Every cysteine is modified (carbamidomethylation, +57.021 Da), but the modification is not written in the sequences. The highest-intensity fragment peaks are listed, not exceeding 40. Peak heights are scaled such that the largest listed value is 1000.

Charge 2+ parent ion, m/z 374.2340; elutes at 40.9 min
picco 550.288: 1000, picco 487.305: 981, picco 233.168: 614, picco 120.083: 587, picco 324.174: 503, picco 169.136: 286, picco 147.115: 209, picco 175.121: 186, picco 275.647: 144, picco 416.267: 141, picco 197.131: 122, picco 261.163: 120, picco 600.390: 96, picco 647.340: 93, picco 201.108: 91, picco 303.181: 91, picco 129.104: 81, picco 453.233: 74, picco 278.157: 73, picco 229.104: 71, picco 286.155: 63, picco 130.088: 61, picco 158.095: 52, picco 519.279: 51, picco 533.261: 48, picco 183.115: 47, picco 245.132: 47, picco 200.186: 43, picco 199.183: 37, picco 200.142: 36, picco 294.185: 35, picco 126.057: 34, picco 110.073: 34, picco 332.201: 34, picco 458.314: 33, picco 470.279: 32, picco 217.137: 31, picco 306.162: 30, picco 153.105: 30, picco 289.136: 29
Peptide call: FIALGAR (confidence 0.99)
Chemical formula: C35H58N10O8
Theoretical neutral mass: 746.4439 Da
Error: +12.7 ppm
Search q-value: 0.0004
Taxon: Carnobacterium maltaromaticum
Order not shown by the fragments: G5-A6
Labelled peaks:
120.083 Imm-F
158.095 y1-17
175.121 y1
233.168 a2
261.163 b2
286.155 y3-17
303.181 y3
332.201 b3
416.267 y4
470.279 y5-17
487.305 y5
600.390 y6

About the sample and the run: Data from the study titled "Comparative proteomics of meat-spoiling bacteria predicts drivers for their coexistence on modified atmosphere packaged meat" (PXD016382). Experimental condition: material: bacterial cells; medium: meat simulation medium; time: exponential growth phase. Proteolysis: trypsin. Measured on Q Exactive HF-X (HCD).